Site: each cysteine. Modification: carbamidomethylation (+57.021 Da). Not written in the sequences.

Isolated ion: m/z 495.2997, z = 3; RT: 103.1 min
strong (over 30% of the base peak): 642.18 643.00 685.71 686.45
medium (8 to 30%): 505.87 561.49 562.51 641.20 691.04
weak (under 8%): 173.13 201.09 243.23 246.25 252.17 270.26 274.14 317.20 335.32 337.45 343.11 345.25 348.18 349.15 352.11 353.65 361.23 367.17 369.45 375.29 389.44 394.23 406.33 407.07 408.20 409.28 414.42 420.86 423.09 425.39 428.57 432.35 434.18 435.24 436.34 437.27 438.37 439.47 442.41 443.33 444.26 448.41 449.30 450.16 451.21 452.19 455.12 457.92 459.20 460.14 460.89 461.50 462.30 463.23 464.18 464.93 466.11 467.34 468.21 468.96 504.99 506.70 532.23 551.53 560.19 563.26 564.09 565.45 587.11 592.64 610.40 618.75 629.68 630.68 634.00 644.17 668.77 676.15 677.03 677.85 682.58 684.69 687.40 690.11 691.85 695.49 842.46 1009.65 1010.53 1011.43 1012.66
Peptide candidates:
  LSCLPAFK[Label:2H(4)]DLIAK[Label:2H(4)] | 99%
Calculated monoisotopic mass: 1482.8720 Da
Precursor error: +3.6 ppm
Intensity explained: 35%
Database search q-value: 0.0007
Protein's organism: Homo sapiens
Residues the ladder does not order: P5-A6, D9-K13
Fragment annotation:
mz,ion
563.26,y5
695.49,y6
842.46,y7
1010.53,y9
505.87,y9++
562.51,y10++
685.71,y12++
201.09,b2
642.18,b6 or y11++
564.09,y5 13C

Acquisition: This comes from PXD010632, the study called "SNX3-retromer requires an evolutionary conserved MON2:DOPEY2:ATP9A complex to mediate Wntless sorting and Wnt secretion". Organism of origin: Homo sapiens. Experimental condition: strain: RPE-1; material: cell lysate; extract: GFP nanotrap immunoprecipitation; silac channels: GFP (light), GFP-SNX3 (medium), GFP-SNX12 (heavy). The proteins were cleaved with trypsin. Tandem mass spectra were obtained on LTQ Orbitrap Velos by means of CID fragmentation. Expect fragment mass errors of up to 0.5 m/z.